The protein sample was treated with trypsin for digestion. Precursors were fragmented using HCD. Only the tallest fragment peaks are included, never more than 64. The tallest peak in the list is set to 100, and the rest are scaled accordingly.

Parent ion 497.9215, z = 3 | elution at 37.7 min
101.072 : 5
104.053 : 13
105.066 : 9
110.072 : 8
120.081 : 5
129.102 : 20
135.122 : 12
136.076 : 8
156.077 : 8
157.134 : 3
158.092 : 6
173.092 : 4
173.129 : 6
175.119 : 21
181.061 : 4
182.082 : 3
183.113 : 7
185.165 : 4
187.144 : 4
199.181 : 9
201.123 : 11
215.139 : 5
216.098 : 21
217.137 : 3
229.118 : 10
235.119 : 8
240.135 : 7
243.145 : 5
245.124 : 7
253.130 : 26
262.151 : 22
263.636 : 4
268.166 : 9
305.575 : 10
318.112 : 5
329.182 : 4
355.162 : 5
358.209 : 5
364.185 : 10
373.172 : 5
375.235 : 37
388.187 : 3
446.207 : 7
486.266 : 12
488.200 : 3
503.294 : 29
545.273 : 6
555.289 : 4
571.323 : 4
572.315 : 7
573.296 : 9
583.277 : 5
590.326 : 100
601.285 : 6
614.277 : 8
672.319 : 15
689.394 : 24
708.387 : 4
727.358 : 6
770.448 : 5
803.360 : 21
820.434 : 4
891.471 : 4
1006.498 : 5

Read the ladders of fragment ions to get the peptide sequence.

Precursor m/z 497.9215 at 3+ works out to 1490.743 Da neutral mass.

Stepping through the y ions from the C-terminus, beginning from water plus a proton (19.018):
y1 175.119: +156.101 = R
y2 262.151: +87.032 = S
y3 375.235: +113.084 = L/I
y4 503.294: +128.059 = Q
y5 590.326: +87.032 = S
y6 689.394: +99.068 = V
y7 820.434: +131.040 = M
y8 891.471: +71.037 = A
y9 1006.498: +115.027 = D
Mass difference, last y ion to MH+: 485.25 = an open gap

The b series goes from the N-terminus, and its starting value is a proton (1.007):
b2 229.118: +228.111 = a gap, perhaps D + L/I, or E + V, or M + P
b(n) 601.285: +372.167 = a gap consistent with W + W
b(n) 672.319: +71.034 = A
b(n) 803.360: +131.041 = M

Across the two ladders, b 229.118 to the complement of y 1006.498: 257.14 = a gap, perhaps E + K, or R + T

These singly charged ions give only part of the sequence: [228.111 Da][257.14 Da]DAMVSQLSR. L = Leu or Ile.

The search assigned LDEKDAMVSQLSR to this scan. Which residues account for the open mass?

LD accounts for the 228.111 gap (calc. 228.111).
EK accounts for the 257.14 gap (calc. 257.138).
Whole peptide: calculated 1490.740 Da, measured 1490.743.

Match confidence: high, 99%
Peak labels:
* 101.07 = immonium Q
* 104.05 = immonium M
* 158.09 = y1-NH3
* 175.12 = y1
* 201.12 = a2
* 216.10 = SQ internal
* 229.12 = b2
* 235.12 = b4-NH3++
* 243.15 = y4-H2O++
* 245.12 = y2-NH3
* 262.15 = y2
* 318.11 = DAM internal
* 329.18 = SQL internal
* 355.16 = DEK-H2O internal
* 358.21 = y3-NH3
* 373.17 = DEK internal
* 375.24 = y3
* 446.21 = KDAM internal
* 486.27 = y4-NH3
* 488.20 = DEKD internal
* 503.29 = y4
* 572.32 = y5-H2O
* 573.30 = y5-NH3
* 583.28 = b5-H2O
* 590.33 = y5
* 601.29 = b5
* 672.32 = b6
* 689.39 = y6
* 803.36 = b7
* 820.43 = y7
* 891.47 = y8
* 1006.50 = y9